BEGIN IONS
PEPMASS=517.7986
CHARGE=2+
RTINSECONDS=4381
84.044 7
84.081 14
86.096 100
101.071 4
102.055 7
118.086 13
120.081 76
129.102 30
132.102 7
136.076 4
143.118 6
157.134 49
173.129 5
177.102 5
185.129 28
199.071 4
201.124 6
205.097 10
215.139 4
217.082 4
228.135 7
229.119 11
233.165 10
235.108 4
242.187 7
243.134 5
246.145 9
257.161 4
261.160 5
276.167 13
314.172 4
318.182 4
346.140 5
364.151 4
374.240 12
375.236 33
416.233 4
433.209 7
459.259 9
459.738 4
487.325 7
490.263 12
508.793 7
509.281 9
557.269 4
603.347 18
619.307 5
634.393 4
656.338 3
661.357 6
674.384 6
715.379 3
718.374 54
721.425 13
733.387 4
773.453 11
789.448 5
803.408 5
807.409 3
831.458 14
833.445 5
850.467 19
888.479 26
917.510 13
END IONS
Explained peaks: E-H2O immonium at 84.044 | K-NH3 immonium at 84.081 | L/I immonium at 86.096 | Q immonium at 101.071 | E immonium at 102.055 | y1 at 118.086 | F immonium at 120.081 | a2 at 157.134 | b2 at 185.129 | internal ES-H2O at 199.071 | internal LE-CO at 215.139 | internal ES at 217.082 | y2-H2O at 228.135 | y2-NH3 at 229.119 | internal FL-CO at 233.165 | internal SF at 235.108 | internal LK at 242.187 | internal LE at 243.134 | y2 at 246.145 | internal KQ at 257.161 | internal FL at 261.160 | b3 at 314.172 | internal ESF-H2O at 346.140 | internal ESF at 364.151 | y3 at 374.240 | b8(2+) at 459.259 | y4 at 487.325 | p-H2O(2+) at 508.793 | p-NH3(2+) at 509.281 | y5 at 634.393 | b6 at 661.357 | y6 at 721.425 | b7 at 789.448 | y7-NH3 at 833.445 | y7 at 850.467 | b8 at 917.510
Call: ALESFLKQV
Probability: 99%
Modifications: none; Elemental formula: C48H79N11O14; Monoisotopic mass: 1033.5808 Da; Bonds covered: 7 of 8; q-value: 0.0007; Measured neutral mass: 1033.583 Da; Order taken from the database: A1-L2

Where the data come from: The specimen is from Homo sapiens. Experimental condition: run type: fraction series; strain: SK-N-MC expressing HLA-A*02:01; material: cells; health: Ewing sarcoma; treatment: interferon gamma; dose: 100 IU/mL; time: 24 h; extract: HLA class I peptides (bb7.2 immunoprecipitation); fraction: 5. The analysis was done without digesting the sample with a protease. Acquisition: HCD on Orbitrap Fusion.